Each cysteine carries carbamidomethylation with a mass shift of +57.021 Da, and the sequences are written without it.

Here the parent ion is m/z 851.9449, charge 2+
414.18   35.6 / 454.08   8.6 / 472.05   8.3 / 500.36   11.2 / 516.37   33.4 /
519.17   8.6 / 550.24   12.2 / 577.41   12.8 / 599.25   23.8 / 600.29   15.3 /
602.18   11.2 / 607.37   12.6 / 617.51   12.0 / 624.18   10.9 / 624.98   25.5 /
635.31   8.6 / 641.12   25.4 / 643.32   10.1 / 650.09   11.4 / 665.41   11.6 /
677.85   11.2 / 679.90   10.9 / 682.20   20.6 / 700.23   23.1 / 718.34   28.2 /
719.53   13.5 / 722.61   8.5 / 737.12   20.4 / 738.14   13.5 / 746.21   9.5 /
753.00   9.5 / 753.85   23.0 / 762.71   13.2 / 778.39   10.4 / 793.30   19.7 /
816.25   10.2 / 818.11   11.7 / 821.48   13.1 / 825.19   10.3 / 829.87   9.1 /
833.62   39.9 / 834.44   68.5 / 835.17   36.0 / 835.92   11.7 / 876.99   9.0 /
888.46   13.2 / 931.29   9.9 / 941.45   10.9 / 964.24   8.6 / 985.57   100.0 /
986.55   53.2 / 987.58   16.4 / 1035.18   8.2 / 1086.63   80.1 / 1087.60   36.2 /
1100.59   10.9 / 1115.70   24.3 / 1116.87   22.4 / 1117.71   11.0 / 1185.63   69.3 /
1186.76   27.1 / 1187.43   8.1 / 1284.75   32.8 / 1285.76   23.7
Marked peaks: {"y7+": 888.46, "y8+ +P": 985.57, "y9+ +T": 1086.63, "y10+ +V": 1185.63, "y11+ +V": 1284.75, "y13++ +GY": 753.00, "b6+": 617.51, "b7+ +T": 718.34, "b5-H2O+": 500.36, "b7+ 13C": 719.53, "y8+ 13C": 986.55, "y9+ 13C": 1087.60, "y10+ 13C": 1186.76, "y11+ 13C": 1285.76}
Candidate: TPGYVVTPHTM[+31.9898]NLLK (moderate, 80%)

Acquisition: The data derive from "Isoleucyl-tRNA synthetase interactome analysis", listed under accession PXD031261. Organism of origin: Homo sapiens. Conditions of this sample: strain: HEK293T; material: cells; extract: anti-Flag affinity purification eluate, in-gel tryptic digest. Cleaved with trypsin. Peptides were fragmented with CID and the spectra were recorded on Orbitrap Fusion Lumos. Low-resolution MS/MS; allow 0.5 m/z on fragment masses.